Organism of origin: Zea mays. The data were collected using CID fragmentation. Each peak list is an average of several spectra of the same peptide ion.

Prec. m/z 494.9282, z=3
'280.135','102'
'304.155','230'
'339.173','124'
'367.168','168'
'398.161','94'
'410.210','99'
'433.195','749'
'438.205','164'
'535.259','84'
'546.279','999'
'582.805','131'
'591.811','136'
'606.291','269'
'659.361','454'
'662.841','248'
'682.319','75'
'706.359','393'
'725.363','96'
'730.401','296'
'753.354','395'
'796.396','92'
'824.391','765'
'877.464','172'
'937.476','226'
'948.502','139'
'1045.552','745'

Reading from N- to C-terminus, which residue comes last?
The residue is arginine (R).

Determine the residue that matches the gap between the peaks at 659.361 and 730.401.
A residue mass of 71.037, that of alanine (A), matches the observed gap of 71.040.

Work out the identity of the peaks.
y(2) +ER: 304.155
y(3) +E: 433.195
y(4) +I: 546.279
y(5) +L: 659.361
y(6) +A: 730.401
y(7) +F: 877.464
y(8) +A: 948.502
y(9) +P: 1045.552
y(10)(2+) +H: 591.811
y(12)(2+) +AA: 662.841
y(13)(2+) +S: 706.359
b(5): 438.205
b(6) +P: 535.259
b(7) +A: 606.291
b(8) +F: 753.354
b(9) +A: 824.391
b(10) +L: 937.476
y(10)-H2O(2+): 582.805
a(5): 410.210
a(8): 725.363
a(9): 796.396
internal-AAH: 280.135
internal-SAAH: 367.168

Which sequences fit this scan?
ASAAHPAFALIEER
Confidence: confident

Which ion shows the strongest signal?
Identity of m/z 546.279: y(4) - the last 4 residues (IEER), charge 1+.

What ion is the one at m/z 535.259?
mz=535.259; ion=b(6); description=the first 6 residues (ASAAHP), charge 1+

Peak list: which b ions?
b5, b6, b7, b8, b9 and b10.

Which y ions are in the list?
y2, y3, y4, y5, y6, y7, y8, y9, y10, y12 and y13.